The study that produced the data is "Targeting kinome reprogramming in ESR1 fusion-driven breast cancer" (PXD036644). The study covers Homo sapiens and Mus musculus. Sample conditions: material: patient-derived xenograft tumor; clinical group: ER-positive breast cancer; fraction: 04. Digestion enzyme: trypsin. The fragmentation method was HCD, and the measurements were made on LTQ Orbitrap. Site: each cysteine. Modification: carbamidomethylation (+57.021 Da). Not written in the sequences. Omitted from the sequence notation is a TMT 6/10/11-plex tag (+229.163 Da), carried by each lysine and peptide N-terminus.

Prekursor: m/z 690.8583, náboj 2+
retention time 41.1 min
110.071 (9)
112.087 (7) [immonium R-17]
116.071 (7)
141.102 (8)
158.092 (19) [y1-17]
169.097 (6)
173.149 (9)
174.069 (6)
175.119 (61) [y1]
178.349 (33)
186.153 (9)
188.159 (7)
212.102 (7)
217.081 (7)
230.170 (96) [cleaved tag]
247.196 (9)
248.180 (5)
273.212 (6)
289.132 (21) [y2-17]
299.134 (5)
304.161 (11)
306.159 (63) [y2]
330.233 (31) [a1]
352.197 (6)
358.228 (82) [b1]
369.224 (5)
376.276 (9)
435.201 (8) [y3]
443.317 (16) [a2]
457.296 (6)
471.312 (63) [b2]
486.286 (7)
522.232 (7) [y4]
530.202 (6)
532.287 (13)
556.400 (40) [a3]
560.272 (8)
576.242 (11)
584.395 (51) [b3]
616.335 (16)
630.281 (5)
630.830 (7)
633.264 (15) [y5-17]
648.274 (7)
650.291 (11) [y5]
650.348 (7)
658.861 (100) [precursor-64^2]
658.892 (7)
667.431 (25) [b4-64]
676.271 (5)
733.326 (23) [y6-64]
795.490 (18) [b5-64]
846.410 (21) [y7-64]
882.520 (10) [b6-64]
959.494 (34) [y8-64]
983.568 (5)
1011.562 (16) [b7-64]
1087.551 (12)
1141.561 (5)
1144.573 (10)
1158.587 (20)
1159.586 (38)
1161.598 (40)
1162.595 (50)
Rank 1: QLIM[Oxidation]QSEMR
Chance of being right: 0.99
Lower-ranked matches: none
PTMs: oxidation on M4
Elemental formula: C54[13C]4H102N15[15N]O18S2
Error: -6.0 ppm
Explained intensity: 65%
Backbone bonds with an ion: 8 of 8
From protein: Plasminogen receptor (KT) (PLGRKT, Q9HBL7)
Protein positions: 31-39
Residues the ladder does not order: none